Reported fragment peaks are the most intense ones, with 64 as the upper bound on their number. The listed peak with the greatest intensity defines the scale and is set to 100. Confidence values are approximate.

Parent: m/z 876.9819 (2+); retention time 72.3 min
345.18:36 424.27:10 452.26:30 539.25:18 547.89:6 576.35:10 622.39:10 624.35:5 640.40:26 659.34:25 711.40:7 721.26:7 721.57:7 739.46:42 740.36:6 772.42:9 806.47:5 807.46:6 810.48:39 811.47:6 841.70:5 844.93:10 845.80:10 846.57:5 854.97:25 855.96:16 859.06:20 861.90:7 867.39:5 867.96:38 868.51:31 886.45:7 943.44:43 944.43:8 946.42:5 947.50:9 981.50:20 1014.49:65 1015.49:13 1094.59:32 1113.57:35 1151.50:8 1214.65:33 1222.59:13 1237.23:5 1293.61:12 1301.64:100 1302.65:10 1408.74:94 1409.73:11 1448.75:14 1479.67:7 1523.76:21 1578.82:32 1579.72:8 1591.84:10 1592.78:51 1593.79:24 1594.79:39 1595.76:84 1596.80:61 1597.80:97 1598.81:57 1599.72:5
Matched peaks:
345.18,y(3)
659.34,y(7)
772.42,y(8)
886.45,y(9)
943.44,y(10)
1014.49,y(11)
1113.57,y(12)
1214.65,y(13)
1301.64,y(14)
452.26,b(1)
539.25,b(2)
640.40,b(3)
739.46,b(4)
810.48,b(5)
867.39,b(6)
981.50,b(7)
1094.59,b(8)
1151.50,b(9)
1222.59,b(10)
1293.61,b(11)
1408.74,b(12)
1479.67,b(13)
1578.82,b(14)
622.39,b(3)-18
721.57,b(4)-18
424.27,a(1)
711.40,a(4)
867.96,prec-18^2
740.36,b(4) M+1
811.47,b(5) M+1
944.43,y(10) M+1
1015.49,y(11) M+1
1302.65,y(14) M+1
1409.73,b(12) M+1
1579.72,b(14) M+1
Proposed peptide: [+304.2071]-FSTVAGNLGAADAVR
Probability: 0.99
Could also be: nothing close
Chemical formula: C70[13C]7H126N20[15N]2O24
Calculated mass: 1751.9491 Da
Mass error: +0.1 ppm
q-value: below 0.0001
Residues whose order the peaks leave open: none

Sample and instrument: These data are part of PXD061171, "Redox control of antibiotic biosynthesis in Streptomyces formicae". The biological source of the sample is Streptomyces formicae. Conditions of this sample: material: whole-cell biomass; medium: SFM agar; time: 5 days growth. Digestion enzyme: trypsin. Acquisition details: instrument Orbitrap Eclipse, fragmentation CID. MS2 resolution: low (0.5 m/z tolerance).